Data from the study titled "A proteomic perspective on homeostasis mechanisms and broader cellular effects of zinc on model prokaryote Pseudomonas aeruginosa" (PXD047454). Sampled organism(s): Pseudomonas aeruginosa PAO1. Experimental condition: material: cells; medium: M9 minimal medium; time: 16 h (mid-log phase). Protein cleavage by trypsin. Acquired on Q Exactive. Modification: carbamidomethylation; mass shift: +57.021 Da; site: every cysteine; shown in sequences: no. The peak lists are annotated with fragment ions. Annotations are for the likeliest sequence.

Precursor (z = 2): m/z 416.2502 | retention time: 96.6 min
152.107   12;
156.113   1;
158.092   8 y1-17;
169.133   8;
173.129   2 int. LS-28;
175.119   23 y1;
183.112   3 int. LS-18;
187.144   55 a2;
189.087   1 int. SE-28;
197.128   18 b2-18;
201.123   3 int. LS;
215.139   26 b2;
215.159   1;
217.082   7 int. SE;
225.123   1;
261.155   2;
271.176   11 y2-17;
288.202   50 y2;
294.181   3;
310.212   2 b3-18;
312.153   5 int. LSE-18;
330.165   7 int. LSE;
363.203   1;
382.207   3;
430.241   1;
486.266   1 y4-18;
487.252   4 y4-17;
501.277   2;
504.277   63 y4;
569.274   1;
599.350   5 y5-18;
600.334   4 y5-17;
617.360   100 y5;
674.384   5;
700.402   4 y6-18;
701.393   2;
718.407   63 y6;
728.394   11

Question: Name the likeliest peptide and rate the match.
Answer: LTLSELR
Reliability: confident

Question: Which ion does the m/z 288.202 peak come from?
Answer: The peak at m/z 288.202 is y2: the last 2 residues (LR), charge 1+.